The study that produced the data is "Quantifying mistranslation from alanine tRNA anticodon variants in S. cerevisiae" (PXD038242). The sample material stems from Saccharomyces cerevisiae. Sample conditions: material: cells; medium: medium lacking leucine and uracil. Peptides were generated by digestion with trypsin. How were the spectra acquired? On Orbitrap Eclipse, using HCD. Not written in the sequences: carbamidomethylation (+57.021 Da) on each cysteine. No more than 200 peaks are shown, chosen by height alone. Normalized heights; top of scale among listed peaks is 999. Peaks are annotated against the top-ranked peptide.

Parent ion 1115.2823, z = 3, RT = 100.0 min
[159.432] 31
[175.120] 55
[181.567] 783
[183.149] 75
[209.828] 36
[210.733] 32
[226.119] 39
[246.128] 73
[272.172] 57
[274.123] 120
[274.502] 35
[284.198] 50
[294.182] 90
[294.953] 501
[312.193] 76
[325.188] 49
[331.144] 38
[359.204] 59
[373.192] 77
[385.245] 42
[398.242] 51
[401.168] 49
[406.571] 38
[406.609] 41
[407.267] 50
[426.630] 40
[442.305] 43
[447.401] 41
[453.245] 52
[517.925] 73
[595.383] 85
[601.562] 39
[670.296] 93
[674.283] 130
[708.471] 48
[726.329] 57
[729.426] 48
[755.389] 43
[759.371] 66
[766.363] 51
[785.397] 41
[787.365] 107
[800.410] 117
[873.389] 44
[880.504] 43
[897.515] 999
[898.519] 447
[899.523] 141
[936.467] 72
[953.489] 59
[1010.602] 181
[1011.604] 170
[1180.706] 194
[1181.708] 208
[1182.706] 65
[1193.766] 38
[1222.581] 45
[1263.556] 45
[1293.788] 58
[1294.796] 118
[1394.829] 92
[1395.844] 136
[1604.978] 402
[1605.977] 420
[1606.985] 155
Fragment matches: 175.120 -> y1 +R, 272.172 -> y2 +P, 359.204 -> y3 +S, 729.426 -> y7, 897.515 -> y9 +PA, 1010.602 -> y10 +I, 1180.706 -> y11 +K(+42.01), 1293.788 -> y12 +I, 1394.829 -> y13 +T, 1604.978 -> y15 +PL, 274.123 -> b2 +CL, 373.192 -> b3 +V, 674.283 -> b6 +GED, 787.365 -> b7 +I, 1222.581 -> b11-NH3, 246.128 -> a2, 759.371 -> a7, 226.119 -> internal PAG, 284.198 -> internal LK(+42.01), 294.182 -> internal PLT-H2O, 312.193 -> internal PLT, 325.188 -> internal PLN, 331.144 -> internal GCL, 385.245 -> internal TIK(+42.01), 401.168 -> internal VGED, 453.245 -> internal PLNQ, 595.383 -> internal PLTIK(+42.01), 670.296 -> internal PLNQGC, 708.471 -> internal PLTIK(+42.01)I, 898.519 -> y9 M+1, 899.523 -> y9 M+2, 1011.604 -> y10 M+1, 1181.708 -> y11 M+1, 1182.706 -> y11 M+2, 1395.844 -> y13 M+1, 1605.977 -> y15 M+1, 1606.985 -> y15 M+2
Top candidate: CLVGEDIPLNQGCLK(+42.01)PLTIK(+42.01)IPAGSLLSPR (very weak, 35%) or something else (moderate, 65%)
Neutral mass: 3342.825 Da